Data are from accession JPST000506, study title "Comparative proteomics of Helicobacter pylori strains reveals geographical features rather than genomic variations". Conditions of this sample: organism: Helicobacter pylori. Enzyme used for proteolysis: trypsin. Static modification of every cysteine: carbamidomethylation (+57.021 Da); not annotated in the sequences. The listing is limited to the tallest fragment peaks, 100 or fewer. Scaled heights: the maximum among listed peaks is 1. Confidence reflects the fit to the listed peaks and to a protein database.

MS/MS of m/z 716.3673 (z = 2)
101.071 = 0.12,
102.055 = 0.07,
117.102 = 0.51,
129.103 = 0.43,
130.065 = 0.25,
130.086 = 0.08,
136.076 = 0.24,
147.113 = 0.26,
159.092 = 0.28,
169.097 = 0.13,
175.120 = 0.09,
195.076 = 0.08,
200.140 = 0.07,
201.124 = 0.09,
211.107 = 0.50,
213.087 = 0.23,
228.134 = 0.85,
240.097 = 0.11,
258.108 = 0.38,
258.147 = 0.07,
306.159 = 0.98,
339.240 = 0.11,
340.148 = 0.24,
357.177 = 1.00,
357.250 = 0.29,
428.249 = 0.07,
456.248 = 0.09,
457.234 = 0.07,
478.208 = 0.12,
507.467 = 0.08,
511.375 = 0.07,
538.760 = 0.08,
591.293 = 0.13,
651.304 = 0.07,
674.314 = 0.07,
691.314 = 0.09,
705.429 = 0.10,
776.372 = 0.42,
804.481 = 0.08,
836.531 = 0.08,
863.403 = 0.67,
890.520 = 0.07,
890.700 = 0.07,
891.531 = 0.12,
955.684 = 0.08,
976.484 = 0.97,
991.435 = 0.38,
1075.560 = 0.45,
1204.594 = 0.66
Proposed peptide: VQEVLSGQLGDMR 0.99
Mass error: +0.9 ppm
Intensity explained: 65%
Backbone bonds with an ion: 9 of 12
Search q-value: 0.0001
Measured neutral mass: 1430.720 Da
Stretches of unproven order: V1-Q2, G7-Q8, G10-D11
Identified fragments:
- Q immonium, 101.071
- E immonium, 102.055
- y1, 175.120
- a2, 200.140
- int(LS), 201.124
- b2-NH3, 211.107
- b2, 228.134
- int(QE-H2O), 240.097
- int(QE), 258.108
- int(LSG), 258.147
- y2, 306.159
- b3-NH3, 340.148
- b3, 357.177
- a4, 428.249
- b4, 456.248
- y4, 478.208
- y5, 591.293
- y7, 776.372
- y8, 863.403
- y9, 976.484
- y10, 1075.560
- y11, 1204.594